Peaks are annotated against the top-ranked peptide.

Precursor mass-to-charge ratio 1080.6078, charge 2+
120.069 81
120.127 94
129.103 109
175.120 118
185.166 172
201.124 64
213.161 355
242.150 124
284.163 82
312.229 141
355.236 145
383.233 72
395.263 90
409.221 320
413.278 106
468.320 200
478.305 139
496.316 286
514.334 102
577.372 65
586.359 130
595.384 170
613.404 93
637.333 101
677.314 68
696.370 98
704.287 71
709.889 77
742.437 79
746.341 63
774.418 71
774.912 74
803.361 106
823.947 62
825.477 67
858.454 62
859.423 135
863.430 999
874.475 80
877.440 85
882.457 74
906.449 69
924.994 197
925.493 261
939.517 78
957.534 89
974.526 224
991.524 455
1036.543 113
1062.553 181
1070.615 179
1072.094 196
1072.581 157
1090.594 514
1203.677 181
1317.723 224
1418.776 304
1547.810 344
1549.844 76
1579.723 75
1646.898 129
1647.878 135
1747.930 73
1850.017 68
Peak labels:
175.120  y1
185.166  a2
201.124  internal-VT
213.161  b2
312.229  b3
395.263  b4-H2O
409.221  y3
413.278  b4
496.316  b5-H2O
595.384  b6-H2O
637.333  y5
709.889  y12++
742.437  b7
774.418  y13++
823.947  y14++
825.477  b8-H2O
863.430  y7
874.475  y15++
924.994  y16++
925.493  y16++ M+1
939.517  b9-H2O
957.534  b9
974.526  y17++
991.524  y8
1070.615  b10
1072.094  prec-NH3++
1072.581  y9-H2O
1090.594  y9
1203.677  y10
1317.723  y11
1418.776  y12
1547.810  y13
1747.930  y15
Proposed sequence: VIVTTVETNIVKPELDYAR
Estimated confidence: secure
PTMs: none
Chemical formula: C97H162N24O31
Monoisotopic mass: 2159.1838 Da
Mass error: +8.0 ppm
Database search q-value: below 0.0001
Protein match: Radical SAM domain protein (DVU_0182, Q72FN1)
Protein positions: 184-202
Protein's organism: Nitratidesulfovibrio vulgaris

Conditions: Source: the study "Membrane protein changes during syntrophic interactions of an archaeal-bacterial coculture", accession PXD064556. Species listed for the study: Nitratidesulfovibrio vulgaris str. Hildenborough and Methanococcus maripaludis S2. Experimental condition: material: whole cells; medium: CCMA medium, anaerobic, 37 °C; time: stationary phase. Protein digestion was performed with trypsin. The fragmentation method was HCD, and the measurements were made on Orbitrap Exploris 480.